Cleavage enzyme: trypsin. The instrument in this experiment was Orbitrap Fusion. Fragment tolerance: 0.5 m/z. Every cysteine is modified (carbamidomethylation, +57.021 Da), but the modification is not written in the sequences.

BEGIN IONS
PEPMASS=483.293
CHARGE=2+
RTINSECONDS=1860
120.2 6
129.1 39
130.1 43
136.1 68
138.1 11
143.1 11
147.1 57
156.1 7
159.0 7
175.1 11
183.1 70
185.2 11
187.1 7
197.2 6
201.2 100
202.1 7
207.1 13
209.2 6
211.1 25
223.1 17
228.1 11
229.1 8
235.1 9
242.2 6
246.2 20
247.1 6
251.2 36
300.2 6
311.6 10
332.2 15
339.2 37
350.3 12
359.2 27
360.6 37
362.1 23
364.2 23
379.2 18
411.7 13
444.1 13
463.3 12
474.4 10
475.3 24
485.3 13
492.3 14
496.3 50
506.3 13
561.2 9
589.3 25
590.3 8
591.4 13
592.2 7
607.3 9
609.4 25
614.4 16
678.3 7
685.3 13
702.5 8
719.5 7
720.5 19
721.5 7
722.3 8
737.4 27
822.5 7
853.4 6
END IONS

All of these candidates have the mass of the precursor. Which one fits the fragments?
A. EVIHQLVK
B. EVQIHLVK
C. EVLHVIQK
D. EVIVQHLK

B fits best. Matched b and y ions stand at 8 for A, 10 for B, 3 for C and 3 for D.

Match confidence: 99%
Assignments: 129.1: y1-H2O, 130.1: y1-NH3, 147.1: y1, 201.2: a2, 211.1: b2-H2O, 228.1: y2-H2O, 246.2: y2, 339.2: b3-H2O, 359.2: y3, 360.6: b6²⁺, 474.4: p-H2O²⁺, 496.3: y4, 589.3: b5-H2O, 607.3: b5, 609.4: y5, 702.5: b6-H2O, 719.5: y6-H2O, 720.5: b6 or y6-NH3, 737.4: y6